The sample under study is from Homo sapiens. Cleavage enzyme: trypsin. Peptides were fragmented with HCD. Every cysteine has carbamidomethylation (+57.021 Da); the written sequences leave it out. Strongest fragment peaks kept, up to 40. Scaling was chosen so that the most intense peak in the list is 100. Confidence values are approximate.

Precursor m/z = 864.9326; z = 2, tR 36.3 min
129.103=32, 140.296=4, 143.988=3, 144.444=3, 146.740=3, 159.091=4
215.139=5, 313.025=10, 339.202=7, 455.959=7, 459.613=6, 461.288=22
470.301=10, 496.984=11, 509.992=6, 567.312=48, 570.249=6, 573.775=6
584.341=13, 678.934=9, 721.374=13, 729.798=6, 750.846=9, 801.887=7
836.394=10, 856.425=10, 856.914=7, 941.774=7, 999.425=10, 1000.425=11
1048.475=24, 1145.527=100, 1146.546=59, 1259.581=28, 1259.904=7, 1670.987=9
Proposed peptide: KVEINPPDDMEWKK - high
Modifications: none | Calculated mass: 1727.8553 Da | Precursor mass error: -2.7 ppm | Bonds covered: 6 of 13 | Source protein: Protein SGT1 homolog (SUGT1, Q9Y2Z0) | Residues: 351-364
Identified fragments: y(1)-H2O (129.103); immonium W (159.091); b(3)-H2O (339.202); y(3) (461.288); b(4) (470.301); b(5)-NH3 (567.312); b(5) (584.341); y(5) (721.374); y(6) (836.394); precursor-NH3++ (856.425); y(8) (1048.475); y(9) (1145.527); y(10) (1259.581)